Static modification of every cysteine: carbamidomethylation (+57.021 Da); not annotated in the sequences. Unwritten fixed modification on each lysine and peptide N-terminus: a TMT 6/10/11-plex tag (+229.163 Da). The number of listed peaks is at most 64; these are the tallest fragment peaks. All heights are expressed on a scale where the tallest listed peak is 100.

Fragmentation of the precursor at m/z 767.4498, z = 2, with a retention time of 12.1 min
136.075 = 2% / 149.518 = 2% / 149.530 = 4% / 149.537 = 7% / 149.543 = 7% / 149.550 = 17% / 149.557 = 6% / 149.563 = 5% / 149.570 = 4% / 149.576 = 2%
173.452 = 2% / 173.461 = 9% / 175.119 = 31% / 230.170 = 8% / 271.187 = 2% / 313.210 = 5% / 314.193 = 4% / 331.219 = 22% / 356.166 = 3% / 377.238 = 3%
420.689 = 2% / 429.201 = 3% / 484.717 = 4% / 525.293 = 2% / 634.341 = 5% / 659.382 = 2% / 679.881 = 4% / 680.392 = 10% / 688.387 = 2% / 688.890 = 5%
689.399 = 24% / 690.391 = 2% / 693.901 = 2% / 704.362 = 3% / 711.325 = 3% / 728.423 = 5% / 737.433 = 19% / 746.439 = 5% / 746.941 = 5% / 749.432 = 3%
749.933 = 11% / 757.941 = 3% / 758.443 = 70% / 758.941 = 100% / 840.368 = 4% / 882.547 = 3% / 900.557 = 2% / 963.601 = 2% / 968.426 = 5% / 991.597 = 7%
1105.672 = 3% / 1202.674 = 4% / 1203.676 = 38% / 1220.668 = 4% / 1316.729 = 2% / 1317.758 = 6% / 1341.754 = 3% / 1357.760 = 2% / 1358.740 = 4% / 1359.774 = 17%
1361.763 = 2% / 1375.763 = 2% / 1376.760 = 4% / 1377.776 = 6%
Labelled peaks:
y1 175.119
intact tag 230.170
y2-H2O 313.210
y2-NH3 314.193
y2 331.219
b1 377.238
y4-H2O 525.293
b3 634.341
b7(2+) 680.392
precursor-H2O(2+) 758.443
precursor-NH3(2+) 758.941
y5-H2O 882.547
y5 900.557
a4 963.601
b4 991.597
b6 1203.676
b7 1359.774
Call: FQEKPDRR, 95%
Monoisotopic mass: 1532.8829 Da | Precursor mass error: +1.4 ppm | Bonds covered: 5 of 7 | From protein: Secernin-1 (SCRN1, Q12765) | Protein's organism: Homo sapiens | Observed mass: 1532.885 Da | Residues the ladder does not order: Q2-E3, P5-D6

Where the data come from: Species of origin: Homo sapiens. Sample details: material: sperm from semen; clinical group: normal. Proteins were proteolysed with trypsin. The instrument was Orbitrap Fusion, and the fragmentation method was HCD.